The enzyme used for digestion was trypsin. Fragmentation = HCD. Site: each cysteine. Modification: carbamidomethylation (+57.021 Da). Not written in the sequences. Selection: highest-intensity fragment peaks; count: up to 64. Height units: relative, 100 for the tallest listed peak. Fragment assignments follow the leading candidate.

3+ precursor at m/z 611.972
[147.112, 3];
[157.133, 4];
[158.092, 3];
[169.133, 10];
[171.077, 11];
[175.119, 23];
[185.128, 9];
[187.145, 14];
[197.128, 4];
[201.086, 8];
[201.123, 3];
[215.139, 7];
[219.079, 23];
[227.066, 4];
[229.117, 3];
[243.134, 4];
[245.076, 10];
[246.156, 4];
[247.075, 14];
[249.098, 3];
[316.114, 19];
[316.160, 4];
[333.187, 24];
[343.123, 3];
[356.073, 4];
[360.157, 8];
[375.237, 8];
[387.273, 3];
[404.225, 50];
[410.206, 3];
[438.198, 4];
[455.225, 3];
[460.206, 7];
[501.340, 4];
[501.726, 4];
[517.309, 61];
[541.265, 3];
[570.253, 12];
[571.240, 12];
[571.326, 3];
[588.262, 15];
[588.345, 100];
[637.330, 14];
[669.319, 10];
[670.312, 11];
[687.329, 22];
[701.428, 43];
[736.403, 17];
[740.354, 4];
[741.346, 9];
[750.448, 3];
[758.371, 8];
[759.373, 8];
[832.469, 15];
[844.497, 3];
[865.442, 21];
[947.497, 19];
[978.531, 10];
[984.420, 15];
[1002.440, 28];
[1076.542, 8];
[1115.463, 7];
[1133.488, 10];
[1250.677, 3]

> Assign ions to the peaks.
175.119 = y1+ +R, 246.156 = y2+ +A, 333.187 = y3+ +S, 404.225 = y4+ +A, 517.309 = y5+ +L, 588.345 = y6+ +A, 701.428 = y7+ +L, 832.469 = y8+ +M, 947.497 = y9+ +D, 1076.542 = y10+ +E, 588.262 = b6+, 687.329 = b7+ +V, 758.371 = b8+ +A, 1002.440 = b10+ +ED, 1133.488 = b11+ +M, 158.092 = y1-NH3+, 316.160 = y3-NH3+, 571.326 = y6-NH3+, 343.123 = b4-NH3+, 455.225 = b5-H2O+, 570.253 = b6-H2O+, 571.240 = b6-NH3+, 669.319 = b7-H2O+, 670.312 = b7-NH3+, 740.354 = b8-H2O+, 741.346 = b8-NH3+, 984.420 = b10-H2O+, 1115.463 = b11-H2O+, 157.133 = internal-LA-CO, 185.128 = internal-LA, 201.086 = internal-AE, 201.123 = internal-SL, 227.066 = internal-ED-H2O, 229.117 = internal-LD, 245.076 = internal-ED, 316.114 = internal-AED

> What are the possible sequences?
QSGSLDVAEDMLALASAR
ID confidence: 99%
Alternative assignments: none
Probably co-isolated: DMLEVFDISR, charge 2, m/z 612.80; its peaks: 247.075 = b2+, 360.157 = b3+, 375.237 = y3+, 637.330 = y5+, 736.403 = y6+, 865.442 = y7+, 978.531 = y8+